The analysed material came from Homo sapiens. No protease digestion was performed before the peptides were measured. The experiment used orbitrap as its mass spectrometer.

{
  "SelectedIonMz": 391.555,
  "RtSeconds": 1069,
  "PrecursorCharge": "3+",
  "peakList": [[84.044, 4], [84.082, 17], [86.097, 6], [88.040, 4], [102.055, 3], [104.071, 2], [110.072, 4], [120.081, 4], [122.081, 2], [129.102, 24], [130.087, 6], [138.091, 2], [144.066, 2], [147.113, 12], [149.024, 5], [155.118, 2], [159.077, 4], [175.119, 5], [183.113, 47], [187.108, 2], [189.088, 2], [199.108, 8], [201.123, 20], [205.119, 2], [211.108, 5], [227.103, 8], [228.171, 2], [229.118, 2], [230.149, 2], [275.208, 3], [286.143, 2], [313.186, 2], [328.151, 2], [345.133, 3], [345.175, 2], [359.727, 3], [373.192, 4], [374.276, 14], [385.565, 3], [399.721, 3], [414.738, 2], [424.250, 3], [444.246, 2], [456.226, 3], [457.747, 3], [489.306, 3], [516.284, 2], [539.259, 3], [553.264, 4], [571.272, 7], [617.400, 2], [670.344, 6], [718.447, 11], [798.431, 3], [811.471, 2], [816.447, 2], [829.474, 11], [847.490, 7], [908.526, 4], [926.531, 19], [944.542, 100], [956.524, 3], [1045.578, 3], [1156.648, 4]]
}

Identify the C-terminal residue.
Lysine, i.e. K.

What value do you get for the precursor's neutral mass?
Computed: 1171.643 Da. Method: (m/z − 1.00728) × 3.

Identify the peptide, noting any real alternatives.
EVPETKDVKK
Reliability: 0.99

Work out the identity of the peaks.
147.11 y1
275.21 y2
374.28 y3
489.31 y4
617.40 y5
718.45 y6
359.73 y6^2
847.49 y7
424.25 y7^2
944.54 y8
229.12 b2
129.10 y1-H2O
130.09 y1-NH3
829.47 y7-H2O
926.53 y8-H2O
211.11 b2-H2O
102.06 a1
201.12 a2
199.11 internal PE-CO
227.10 internal PE
228.17 internal VK
230.15 internal TK
328.15 internal PET
345.18 internal TKD
444.25 internal TKDV
571.27 internal PETKD
670.34 internal PETKDV
84.04 Imm-E-H2O
84.08 Imm-K-NH3
88.04 Imm-D

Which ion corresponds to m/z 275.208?
m/z 275.208 is due to y2, that is, the last 2 residues (KK), charge 1+.

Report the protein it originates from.
Actin filament-associated protein 1-like 2 (AFAP1L2, Q8N4X5), residues 316 to 325.

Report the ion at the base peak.
m/z 944.542 is due to y8, that is, the last 8 residues (PETKDVKK), charge 1+.